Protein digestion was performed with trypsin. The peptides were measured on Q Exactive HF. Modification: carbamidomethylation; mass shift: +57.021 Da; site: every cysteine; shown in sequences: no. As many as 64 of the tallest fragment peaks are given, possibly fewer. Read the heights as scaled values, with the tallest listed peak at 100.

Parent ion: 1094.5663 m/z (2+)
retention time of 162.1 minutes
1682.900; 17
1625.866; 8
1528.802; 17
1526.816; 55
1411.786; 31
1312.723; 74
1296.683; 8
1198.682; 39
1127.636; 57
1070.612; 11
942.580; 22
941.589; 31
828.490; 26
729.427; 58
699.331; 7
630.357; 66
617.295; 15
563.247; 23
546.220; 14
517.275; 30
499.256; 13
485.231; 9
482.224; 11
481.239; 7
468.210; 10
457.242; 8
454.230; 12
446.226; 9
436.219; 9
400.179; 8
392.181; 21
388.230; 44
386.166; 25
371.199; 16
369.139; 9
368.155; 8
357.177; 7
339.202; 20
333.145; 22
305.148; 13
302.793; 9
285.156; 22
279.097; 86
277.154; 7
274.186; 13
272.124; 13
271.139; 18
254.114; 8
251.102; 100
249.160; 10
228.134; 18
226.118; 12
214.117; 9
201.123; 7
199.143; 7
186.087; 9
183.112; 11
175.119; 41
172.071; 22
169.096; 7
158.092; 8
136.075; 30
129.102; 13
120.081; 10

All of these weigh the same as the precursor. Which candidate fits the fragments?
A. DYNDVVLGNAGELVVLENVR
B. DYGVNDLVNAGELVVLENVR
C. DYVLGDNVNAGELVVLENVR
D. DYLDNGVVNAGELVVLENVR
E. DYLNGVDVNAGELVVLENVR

E = DYLNGVDVNAGELVVLENVR.

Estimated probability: 0.99
Fragment ions: immonium Y at 136.08 | y1-NH3 at 158.09 | internal NG at 172.07 | y1 at 175.12 | internal NA at 186.09 | internal VV at 199.14 | internal VN at 214.12 | internal LN at 228.13 | internal YL-CO at 249.16 | a2 at 251.10 | internal NGV at 271.14 | internal GVD at 272.12 | y2 at 274.19 | internal YL at 277.15 | b2 at 279.10 | internal LNG at 285.16 | internal LEN at 357.18 | y3-NH3 at 371.20 | internal NGVD at 386.17 | y3 at 388.23 | b3 at 392.18 | y4-H2O at 499.26 | y4 at 517.28 | b5-NH3 at 546.22 | b5 at 563.25 | y5 at 630.36 | y6 at 729.43 | y7 at 828.49 | y8 at 941.59 | y9 at 1070.61 | y10 at 1127.64 | y11 at 1198.68 | y12 at 1312.72 | y13 at 1411.79 | y14 at 1526.82 | y15 at 1625.87 | y16 at 1682.90